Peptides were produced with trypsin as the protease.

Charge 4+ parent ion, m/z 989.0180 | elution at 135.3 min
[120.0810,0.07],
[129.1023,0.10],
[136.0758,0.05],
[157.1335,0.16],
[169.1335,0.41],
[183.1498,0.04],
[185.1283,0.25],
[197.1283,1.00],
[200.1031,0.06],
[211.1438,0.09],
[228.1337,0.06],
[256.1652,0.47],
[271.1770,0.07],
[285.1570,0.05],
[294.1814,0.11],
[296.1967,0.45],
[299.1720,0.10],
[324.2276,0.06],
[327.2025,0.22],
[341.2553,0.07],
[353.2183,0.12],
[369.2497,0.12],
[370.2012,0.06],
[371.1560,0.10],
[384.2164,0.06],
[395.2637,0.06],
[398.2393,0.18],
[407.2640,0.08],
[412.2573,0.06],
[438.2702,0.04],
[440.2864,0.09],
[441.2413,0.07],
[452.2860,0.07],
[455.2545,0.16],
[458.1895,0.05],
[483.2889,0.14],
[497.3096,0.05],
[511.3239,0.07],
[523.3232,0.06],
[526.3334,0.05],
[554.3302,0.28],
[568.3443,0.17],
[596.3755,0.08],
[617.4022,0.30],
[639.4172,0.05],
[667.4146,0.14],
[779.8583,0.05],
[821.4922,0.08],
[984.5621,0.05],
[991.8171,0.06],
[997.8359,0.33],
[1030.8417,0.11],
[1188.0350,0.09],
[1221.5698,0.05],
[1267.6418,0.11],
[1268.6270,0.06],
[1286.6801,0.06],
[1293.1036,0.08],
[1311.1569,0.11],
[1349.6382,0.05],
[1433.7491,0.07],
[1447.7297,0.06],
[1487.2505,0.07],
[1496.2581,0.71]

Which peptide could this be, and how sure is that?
{"AIAIAAGVPVVPGTDSPISSLHEAHEFSNTYGFPIIFK": 0.99}

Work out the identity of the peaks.
120.0810 -> imm(F) | 129.1023 -> y1-H2O+ | 136.0758 -> imm(Y) | 157.1335 -> a2+ | 169.1335 -> internal VP-CO | 183.1498 -> internal PI-CO | 185.1283 -> b2+ | 197.1283 -> internal VP | 200.1031 -> internal AAG | 211.1438 -> internal PI | 228.1337 -> internal AGV | 256.1652 -> b3+ | 294.1814 -> y2+ | 296.1967 -> internal VPV | 299.1720 -> internal AAGV | 324.2276 -> internal PII | 327.2025 -> internal AIAA | 341.2553 -> a4+ | 353.2183 -> internal GVPV | 369.2497 -> b4+ | 371.1560 -> internal PGTD | 395.2637 -> internal VPVV | 407.2640 -> y3+ | 440.2864 -> b5+ | 458.1895 -> internal PGTDS | 511.3239 -> b6+ | 568.3443 -> b7+ | 617.4022 -> y5+ | 639.4172 -> a8+ | 667.4146 -> b8+ | 821.4922 -> y7+ | 984.5621 -> y8+ | 1030.8417 -> y28+++ | 1267.6418 -> y22++ | 1286.6801 -> y11+ | 1311.1569 -> y23++ | 1433.7491 -> y12+

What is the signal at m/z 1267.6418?
m/z 1267.6418 is labelled y22++, which refers to the last 22 residues (PISSLHEAHEFSNTYGFPIIFK), charge 2+.